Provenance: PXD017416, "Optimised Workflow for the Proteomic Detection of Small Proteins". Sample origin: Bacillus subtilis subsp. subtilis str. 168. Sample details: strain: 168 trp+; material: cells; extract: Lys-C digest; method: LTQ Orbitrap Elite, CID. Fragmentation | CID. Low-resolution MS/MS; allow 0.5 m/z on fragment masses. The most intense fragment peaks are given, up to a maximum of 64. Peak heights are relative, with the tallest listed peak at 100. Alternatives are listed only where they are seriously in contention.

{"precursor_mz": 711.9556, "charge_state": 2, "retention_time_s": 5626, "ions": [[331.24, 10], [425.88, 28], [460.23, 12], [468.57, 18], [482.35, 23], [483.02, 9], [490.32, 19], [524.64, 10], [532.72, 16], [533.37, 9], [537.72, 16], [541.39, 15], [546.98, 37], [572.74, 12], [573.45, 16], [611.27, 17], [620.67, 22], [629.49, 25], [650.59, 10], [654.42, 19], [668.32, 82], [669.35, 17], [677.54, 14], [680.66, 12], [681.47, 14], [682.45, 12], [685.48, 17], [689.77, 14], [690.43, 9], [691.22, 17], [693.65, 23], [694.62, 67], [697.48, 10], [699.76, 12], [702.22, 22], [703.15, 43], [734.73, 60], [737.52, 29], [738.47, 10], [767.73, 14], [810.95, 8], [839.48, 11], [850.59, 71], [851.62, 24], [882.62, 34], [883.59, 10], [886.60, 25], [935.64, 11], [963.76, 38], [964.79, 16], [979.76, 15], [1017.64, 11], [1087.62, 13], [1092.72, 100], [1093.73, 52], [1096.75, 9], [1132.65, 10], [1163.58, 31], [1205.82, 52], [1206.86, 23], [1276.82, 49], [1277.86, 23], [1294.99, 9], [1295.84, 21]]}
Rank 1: GLRTIPVILEIAK
Estimated probability: 0.99
Modifications: none; Calculated mass: 1421.8970 Da; Bond coverage: 8 of 12; Taxon: Bacillus subtilis; Observed mass: 1421.897 Da
Interpreted peaks:
1092.72 → b10
850.59 → b8
1093.73 → b10 M+1
1205.82 → b11
1276.82 → b12
703.15 → parent-H2O^2
963.76 → b9
546.98 → b10^2
882.62 → y8
737.52 → b7
851.62 → b8 M+1
1277.86 → b12 M+1
1206.86 → b11 M+1
964.79 → b9 M+1
573.45 → y5
541.39 → b5
460.23 → y4
935.64 → a9
331.24 → y3
883.59 → y8 M+1
738.47 → b7 M+1
1096.75 → y10